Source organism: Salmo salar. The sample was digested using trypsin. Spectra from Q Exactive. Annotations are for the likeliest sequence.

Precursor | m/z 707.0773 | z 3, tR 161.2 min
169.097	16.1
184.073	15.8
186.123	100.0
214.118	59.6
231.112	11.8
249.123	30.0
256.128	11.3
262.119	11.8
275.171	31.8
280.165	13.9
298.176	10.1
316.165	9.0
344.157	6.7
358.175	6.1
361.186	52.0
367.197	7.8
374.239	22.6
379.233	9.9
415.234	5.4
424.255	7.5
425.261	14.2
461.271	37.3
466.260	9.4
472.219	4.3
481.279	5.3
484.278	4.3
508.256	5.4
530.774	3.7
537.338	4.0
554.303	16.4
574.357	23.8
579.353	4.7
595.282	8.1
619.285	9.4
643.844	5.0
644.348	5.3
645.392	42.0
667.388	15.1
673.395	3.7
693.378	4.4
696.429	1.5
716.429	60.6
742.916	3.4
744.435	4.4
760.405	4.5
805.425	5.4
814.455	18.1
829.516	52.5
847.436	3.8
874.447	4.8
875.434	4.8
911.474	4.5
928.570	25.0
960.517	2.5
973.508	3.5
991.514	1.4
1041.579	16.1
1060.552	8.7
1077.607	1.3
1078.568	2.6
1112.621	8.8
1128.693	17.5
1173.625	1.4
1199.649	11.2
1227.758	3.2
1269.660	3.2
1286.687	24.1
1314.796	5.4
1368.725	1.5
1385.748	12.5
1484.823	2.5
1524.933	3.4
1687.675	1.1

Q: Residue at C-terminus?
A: K = lysine.

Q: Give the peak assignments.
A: 275.171 = y3+ +GAK | 374.239 = y4+ +V | 461.271 = y5+ +S | 574.357 = y6+ +L | 645.392 = y7+ +A | 716.429 = y8+ +A | 829.516 = y9+ +L | 928.570 = y10+ +V | 1128.693 = y12+ +SL | 1227.758 = y13+ +V | 1314.796 = y14+ +S | 1524.933 = y16+ +PL | 214.118 = b2+ +NV | 361.186 = b3+ +F | 508.256 = b4+ +F | 595.282 = b5+ +S | 805.425 = b7+ +PL | 991.514 = b9+ +SV | 1078.568 = b10+ +S | 344.157 = b3-NH3+ | 874.447 = b8-H2O+ | 875.434 = b8-NH3+ | 973.508 = b9-H2O+ | 1060.552 = b10-H2O+ | 1173.625 = b11-H2O+ | 186.123 = a2+ | 280.165 = int. SPL-H2O | 298.176 = int. SPL | 484.278 = int. PLSVS

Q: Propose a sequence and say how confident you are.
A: NVFFSPLSVSLVLAALSVGAK
Chance of being right: 0.99
Another precursor seems to contribute: EFVNFVVSSALNFIEHLR (3+), giving 425.261 = y3+ | 554.303 = y4+ | 667.388 = y5+ | 814.455 = y6+ | 1041.579 = y8+ | 1112.621 = y9+ | 1199.649 = y10+ | 1286.687 = y11+ | 1385.748 = y12+ | 1484.823 = y13+